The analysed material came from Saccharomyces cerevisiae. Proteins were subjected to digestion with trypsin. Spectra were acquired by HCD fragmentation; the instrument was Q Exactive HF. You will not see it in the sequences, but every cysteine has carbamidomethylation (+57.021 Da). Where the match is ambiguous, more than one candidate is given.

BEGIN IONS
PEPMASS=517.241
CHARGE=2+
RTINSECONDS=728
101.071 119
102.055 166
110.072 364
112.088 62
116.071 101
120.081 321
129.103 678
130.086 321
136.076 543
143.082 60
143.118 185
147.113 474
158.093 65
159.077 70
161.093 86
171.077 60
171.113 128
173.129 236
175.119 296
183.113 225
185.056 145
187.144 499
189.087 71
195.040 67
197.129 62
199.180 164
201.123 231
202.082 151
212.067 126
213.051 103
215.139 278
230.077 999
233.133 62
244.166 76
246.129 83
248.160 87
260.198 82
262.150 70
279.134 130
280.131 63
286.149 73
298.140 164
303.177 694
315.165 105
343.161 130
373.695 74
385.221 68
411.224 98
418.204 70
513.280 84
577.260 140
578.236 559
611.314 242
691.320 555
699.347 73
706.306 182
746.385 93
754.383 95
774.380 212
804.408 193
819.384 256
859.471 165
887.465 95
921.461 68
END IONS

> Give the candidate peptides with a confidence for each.
DNIICDQR (99%)

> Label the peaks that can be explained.
mz,ion
175.119,y1
303.177,y2
418.204,y3
578.236,y4
691.320,y5
804.408,y6
230.077,b2
343.161,b3
158.093,y1-NH3
286.149,y2-NH3
212.067,b2-H2O
213.051,b2-NH3
202.082,a2
315.165,a3
101.071,imm Q
112.088,imm R-NH3

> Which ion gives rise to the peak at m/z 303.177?
The peak at m/z 303.177 is y2: the last 2 residues (QR), charge 1+.

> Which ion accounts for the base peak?
For m/z 230.077, the assignment is b2: the first 2 residues (DN), charge 1+.

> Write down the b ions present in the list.
b2 and b3.

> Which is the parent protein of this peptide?
Elongator complex protein 2 (ELP2, P42935), residues 371 to 378.